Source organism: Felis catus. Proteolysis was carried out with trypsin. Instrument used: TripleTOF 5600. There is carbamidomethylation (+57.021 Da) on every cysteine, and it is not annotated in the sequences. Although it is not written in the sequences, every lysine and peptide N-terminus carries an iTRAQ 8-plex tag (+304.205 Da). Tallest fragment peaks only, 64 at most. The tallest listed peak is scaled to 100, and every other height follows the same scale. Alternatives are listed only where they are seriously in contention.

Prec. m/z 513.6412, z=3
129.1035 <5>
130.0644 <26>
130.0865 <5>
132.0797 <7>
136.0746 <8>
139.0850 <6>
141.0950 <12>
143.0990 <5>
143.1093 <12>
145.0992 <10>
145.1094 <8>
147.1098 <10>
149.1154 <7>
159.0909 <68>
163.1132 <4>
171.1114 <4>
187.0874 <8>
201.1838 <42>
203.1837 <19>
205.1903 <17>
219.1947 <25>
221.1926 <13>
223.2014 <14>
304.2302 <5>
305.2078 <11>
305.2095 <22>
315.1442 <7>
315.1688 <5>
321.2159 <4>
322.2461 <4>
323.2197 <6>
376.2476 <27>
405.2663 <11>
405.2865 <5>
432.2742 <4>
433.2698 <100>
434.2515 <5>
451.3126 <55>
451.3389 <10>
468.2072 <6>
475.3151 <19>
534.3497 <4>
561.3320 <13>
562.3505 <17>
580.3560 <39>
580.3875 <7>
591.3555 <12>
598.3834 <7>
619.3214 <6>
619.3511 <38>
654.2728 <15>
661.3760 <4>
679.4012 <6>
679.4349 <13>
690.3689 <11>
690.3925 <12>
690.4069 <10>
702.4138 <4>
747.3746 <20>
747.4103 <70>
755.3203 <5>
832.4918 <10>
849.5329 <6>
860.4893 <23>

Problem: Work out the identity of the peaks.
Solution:
  159.0909 immonium W
  171.1114 GL internal
  305.2095 cleaved tag
  315.1442 WAG internal
  433.2698 b1+
  451.3126 y1+
  562.3505 y2-H2O+
  580.3560 y2+
  591.3555 a2+
  619.3511 b2+
  679.4349 y3+
  690.3925 b3+
  747.4103 b4+
  832.4918 y5-NH3+
  849.5329 y5+
  860.4893 b5+

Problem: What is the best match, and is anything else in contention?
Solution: QWAGLVEK (0.99)